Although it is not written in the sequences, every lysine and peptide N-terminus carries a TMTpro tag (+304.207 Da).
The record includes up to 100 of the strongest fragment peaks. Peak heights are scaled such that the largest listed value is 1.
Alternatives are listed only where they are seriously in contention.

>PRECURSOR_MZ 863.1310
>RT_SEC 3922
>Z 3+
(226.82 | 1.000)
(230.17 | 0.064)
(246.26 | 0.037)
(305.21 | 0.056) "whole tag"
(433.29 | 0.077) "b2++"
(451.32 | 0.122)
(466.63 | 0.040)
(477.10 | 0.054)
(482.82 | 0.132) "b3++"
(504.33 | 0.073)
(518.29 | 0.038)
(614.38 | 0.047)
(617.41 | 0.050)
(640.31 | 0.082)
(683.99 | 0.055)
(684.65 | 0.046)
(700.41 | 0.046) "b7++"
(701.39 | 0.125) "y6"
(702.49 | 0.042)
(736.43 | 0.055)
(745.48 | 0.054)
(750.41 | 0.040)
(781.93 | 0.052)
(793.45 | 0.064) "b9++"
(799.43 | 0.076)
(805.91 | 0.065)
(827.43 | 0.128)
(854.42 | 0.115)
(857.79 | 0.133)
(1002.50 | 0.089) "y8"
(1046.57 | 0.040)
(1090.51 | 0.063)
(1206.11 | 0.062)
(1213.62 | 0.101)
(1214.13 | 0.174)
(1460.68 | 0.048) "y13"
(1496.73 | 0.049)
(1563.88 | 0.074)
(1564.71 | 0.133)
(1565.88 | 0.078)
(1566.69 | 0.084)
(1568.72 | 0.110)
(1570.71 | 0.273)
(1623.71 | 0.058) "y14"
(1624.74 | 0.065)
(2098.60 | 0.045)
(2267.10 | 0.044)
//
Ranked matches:
1. KQVYGTNADWDENGILR | 0.90
PTMs: only the fixed ones
Chemical formula: C102[13C]14H181N27[15N]4O35
Theoretical neutral mass: 2586.3687 Da
Precursor error: +0.9 ppm
Intensity explained: 15%
Backbone bonds with an ion: 6 of 16
Organism: Bdellovibrio bacteriovorus
Residues whose order the peaks leave open: K1-Q2, G5-N7, A8-D9, W10-D11, E12-R17

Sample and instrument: Species sampled: Bdellovibrio bacteriovorus HD100. Protein cleavage by trypsin. Mass spectrometer: Orbitrap Fusion Lumos.